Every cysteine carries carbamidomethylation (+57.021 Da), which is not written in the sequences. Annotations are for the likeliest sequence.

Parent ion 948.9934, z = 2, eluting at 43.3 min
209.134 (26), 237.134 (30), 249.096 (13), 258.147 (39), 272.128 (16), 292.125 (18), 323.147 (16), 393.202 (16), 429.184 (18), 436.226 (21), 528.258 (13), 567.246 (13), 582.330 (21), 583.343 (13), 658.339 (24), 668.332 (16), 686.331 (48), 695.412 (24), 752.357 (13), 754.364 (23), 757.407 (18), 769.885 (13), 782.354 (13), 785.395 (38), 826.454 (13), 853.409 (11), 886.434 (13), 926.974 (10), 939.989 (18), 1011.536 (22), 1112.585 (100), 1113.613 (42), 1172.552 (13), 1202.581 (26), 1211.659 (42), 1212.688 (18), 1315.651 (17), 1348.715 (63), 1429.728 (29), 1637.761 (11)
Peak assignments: y6 = 582.330; y7 +L = 695.412; y8 +M = 826.454; y10 +GQ = 1011.536; y11 +T = 1112.585; y12 +V = 1211.659; y13 +H = 1348.715; b3 +TGV = 258.147; b6 +YQH = 686.331; b7 +V = 785.395; b8 +T = 886.434; b11 +GQM = 1202.581; b12 +L = 1315.651; b12^2 = 658.339; b16 = 1637.761; p-H2O^2 = 939.989; internal HV = 237.134; internal GGHA = 323.147; internal VYQH = 528.258
Shortlist:
1. TGVYQHVTGQMLGGHAIK	confident
Molecular formula: C83H133N25O24S
Error: +2.4 ppm
Backbone bonds with an ion: 9 of 17
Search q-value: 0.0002
Order not fixed by the main ion series: T1-V3, Y4-Q5, G9-Q10, G13-A16, I17-K18

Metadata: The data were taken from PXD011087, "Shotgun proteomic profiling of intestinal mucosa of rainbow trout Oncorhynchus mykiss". Organism: Oncorhynchus mykiss. Sample details: material: posterior intestinal mucosa; treatment: Yersinia ruckeri biotype 2 (A7959-11) bath exposure; time: 3 days post exposure; extract: FASP tryptic digest. The peptides come from proteins digested with trypsin. Which instrument? TripleTOF 5600.